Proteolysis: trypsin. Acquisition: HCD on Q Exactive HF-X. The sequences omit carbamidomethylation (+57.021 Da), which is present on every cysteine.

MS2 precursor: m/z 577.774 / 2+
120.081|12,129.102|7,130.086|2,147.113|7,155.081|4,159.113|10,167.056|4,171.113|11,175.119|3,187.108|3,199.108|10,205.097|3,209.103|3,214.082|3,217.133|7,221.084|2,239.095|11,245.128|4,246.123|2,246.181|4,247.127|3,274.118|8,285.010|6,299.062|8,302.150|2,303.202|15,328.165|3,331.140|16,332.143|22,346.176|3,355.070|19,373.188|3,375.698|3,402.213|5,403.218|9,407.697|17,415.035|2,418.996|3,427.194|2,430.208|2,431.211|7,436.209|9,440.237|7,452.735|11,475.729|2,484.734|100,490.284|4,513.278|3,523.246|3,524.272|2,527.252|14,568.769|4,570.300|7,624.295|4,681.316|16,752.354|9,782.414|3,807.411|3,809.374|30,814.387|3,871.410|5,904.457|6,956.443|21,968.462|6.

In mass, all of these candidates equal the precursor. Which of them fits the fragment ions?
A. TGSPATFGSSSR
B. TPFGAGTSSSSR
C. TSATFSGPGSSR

The peptide is TPFGAGTSSSSR (B). b and y ions that find a matching peak: 3 for A, 10 for B and 2 for C.

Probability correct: 0.99
Ion assignments: 175.12 (y1), 523.25 (y5), 624.30 (y6), 681.32 (y7), 752.35 (y8), 809.37 (y9), 956.44 (y10), 527.25 (y11²⁺), 199.11 (b2), 346.18 (b3), 328.17 (b3-H2O), 171.11 (a2), 568.77 (precursor-H2O²⁺), 302.15 (internal PFG), 373.19 (internal PFGA), 430.21 (internal PFGAG), 120.08 (Imm-F)